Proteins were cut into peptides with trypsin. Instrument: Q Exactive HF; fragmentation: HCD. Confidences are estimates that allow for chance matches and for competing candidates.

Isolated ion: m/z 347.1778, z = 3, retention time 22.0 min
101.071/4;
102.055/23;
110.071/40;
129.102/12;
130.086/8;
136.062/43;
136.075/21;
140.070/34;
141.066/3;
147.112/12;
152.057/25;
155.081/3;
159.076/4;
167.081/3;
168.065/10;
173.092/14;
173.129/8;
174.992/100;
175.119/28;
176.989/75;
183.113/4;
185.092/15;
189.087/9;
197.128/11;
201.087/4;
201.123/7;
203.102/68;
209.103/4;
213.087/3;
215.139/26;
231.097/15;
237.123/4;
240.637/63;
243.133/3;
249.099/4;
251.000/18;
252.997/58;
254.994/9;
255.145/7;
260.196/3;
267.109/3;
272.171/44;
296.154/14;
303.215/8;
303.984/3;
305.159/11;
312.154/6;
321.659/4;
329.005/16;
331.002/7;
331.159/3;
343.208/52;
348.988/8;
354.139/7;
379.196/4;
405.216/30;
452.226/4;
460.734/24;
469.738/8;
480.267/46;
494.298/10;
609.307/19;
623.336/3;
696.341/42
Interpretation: TELSEHAPR (0.99)
Modified residues: none; Theoretical neutral mass: 1038.5094 Da; Precursor mass error: +2.1 ppm; Explained intensity: 51%; Cleavages seen: 8 of 8; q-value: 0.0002; Neutral mass: 1038.512 Da
Fragment assignments: 175.119 = y1; 272.171 = y2; 343.208 = y3; 480.267 = y4; 240.637 = y4++; 609.307 = y5; 305.159 = y5++; 696.341 = y6; 405.216 = y7++; 469.738 = y8++; 231.097 = b2; 255.145 = y2-NH3; 296.154 = y5-H2O++; 460.734 = y8-H2O++; 213.087 = b2-H2O; 203.102 = a2; 173.129 = int LS-CO; 183.113 = int LS-H2O; 201.123 = int LS; 209.103 = int HA; 215.139 = int EL-CO; 243.133 = int EL; 249.099 = int EH-H2O; 267.109 = int EH; 354.139 = int SEH; 102.055 = immonium E; 110.071 = immonium H